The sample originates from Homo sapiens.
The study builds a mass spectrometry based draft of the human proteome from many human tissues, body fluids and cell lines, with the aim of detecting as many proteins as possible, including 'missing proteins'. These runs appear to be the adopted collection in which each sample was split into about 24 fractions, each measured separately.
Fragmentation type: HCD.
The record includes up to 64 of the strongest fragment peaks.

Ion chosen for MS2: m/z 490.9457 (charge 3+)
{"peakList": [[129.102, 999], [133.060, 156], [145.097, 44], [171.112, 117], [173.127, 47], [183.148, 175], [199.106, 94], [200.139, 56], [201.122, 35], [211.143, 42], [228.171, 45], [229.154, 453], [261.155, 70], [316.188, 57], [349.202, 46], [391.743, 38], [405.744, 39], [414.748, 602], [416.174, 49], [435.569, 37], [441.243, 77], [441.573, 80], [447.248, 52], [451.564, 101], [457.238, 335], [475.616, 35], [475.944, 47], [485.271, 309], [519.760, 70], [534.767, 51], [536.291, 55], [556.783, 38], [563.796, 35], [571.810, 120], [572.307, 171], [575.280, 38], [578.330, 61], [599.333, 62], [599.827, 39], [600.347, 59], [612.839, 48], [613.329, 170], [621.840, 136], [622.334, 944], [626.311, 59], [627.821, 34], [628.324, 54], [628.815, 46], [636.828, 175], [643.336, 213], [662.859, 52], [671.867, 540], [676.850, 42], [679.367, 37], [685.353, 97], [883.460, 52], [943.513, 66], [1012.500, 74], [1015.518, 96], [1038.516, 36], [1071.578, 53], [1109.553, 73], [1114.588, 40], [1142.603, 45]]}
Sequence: KVTAQDVRKESPL, 99%
Modifications: none
Molecular formula: C63H111N19O21
Monoisotopic mass: 1469.8202 Da
Explained intensity: 53%
Bonds covered: 8 of 12
From protein: Moesin (MSN, P26038)
Position in protein: 64-76
Protein's organism: Homo sapiens
Measured neutral mass: 1469.815 Da
Interpreted peaks:
173.127 int VT-CO
201.122 int VT
211.143 b2-NH3
228.171 b2
229.154 y2
316.188 y3
405.744 y7-H2O++
414.748 y7++
416.174 int TAQD
441.243 b8-NH3++
485.271 precursor-NH3+++
536.291 y9++
571.810 y10++
578.330 b10++
612.839 b11-H2O++
613.329 b11-NH3++
621.840 b11++
622.334 y11++
626.311 b6-NH3
643.336 b6
662.859 y12-H2O++
671.867 y12++
943.513 y8
1071.578 y9
1142.603 y10